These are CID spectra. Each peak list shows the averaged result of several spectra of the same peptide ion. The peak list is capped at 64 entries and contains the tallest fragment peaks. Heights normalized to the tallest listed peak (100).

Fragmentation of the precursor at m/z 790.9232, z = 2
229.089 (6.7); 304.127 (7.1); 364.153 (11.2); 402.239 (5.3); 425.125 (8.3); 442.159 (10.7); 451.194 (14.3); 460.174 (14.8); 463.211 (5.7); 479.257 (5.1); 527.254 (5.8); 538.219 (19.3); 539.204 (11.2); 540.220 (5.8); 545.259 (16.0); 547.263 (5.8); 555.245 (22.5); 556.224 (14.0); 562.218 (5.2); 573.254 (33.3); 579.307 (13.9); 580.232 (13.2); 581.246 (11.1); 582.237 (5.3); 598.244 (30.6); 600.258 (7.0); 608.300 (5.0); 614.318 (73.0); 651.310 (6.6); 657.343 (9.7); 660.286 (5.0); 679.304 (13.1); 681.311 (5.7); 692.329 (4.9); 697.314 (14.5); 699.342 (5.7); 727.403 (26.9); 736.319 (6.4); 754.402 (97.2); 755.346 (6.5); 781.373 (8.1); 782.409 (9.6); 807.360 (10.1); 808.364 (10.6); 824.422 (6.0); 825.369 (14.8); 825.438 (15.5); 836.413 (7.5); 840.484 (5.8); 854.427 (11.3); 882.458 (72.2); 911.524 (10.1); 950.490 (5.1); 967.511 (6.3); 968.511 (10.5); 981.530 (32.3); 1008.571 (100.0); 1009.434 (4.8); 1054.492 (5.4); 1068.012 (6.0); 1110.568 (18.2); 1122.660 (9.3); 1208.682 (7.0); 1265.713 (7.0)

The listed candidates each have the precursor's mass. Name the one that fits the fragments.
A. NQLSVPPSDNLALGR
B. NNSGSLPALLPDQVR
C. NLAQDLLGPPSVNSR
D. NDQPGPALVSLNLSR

B
The b and y ion matches total 0 for A, 13 for B, 1 for C and 0 for D.

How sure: 99%
Peak labels:
b2: 229.089
y3: 402.239
b5-H2O: 442.159
b5: 460.174
a6: 545.259
b6-H2O: 555.245
b6-NH3: 556.224
b6: 573.254
y5: 614.318
y6: 727.403
prec-NH3^2: 782.409
b9-H2O: 836.413
y7: 840.484
b9: 854.427
y8: 911.524
b10-NH3: 950.490
b10: 967.511
y9: 1008.571
y11: 1208.682
y12: 1265.713